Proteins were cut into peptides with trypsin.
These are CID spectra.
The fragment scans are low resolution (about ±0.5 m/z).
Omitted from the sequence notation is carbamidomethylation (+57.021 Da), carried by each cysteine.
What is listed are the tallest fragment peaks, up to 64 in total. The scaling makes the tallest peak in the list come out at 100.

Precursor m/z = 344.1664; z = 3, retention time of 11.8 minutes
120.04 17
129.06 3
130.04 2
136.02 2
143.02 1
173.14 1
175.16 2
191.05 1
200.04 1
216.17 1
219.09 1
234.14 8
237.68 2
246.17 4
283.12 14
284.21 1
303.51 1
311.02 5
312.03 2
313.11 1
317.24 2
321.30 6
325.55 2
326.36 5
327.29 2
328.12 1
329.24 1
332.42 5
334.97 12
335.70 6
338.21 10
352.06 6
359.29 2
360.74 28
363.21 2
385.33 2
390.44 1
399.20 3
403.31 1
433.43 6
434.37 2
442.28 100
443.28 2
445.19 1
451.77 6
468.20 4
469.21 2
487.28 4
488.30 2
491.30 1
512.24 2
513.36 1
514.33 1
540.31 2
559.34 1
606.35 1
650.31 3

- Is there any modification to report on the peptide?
  No, nothing to report.

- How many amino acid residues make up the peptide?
  Residue count: 8.

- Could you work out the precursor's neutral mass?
  1029.477 Da, from (m/z − 1.00728) × 3.

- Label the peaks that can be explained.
  y(2) at 234.14 | y(4)^2 at 246.17 | y(6)^2 at 360.74 | y(7)^2 at 442.28 | b(2) at 311.02 | b(4) at 540.31 | b(5)^2 at 334.97 | b(6)^2 at 399.20 | y(1)-H2O at 129.06 | b(5)-H2O at 650.31 | a(2) at 283.12 | precursor-H2O^3 at 338.21 | imm F at 120.04

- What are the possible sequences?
  FYNDKESK
Probability: 99%

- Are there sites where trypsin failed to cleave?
  Yes; the enzyme missed 1, after K5.

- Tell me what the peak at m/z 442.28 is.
  What appears at m/z 442.28 is y(7)^2, namely the last 7 residues (YNDKESK), charge 2+.

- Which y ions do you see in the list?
  y2, y4, y6 and y7.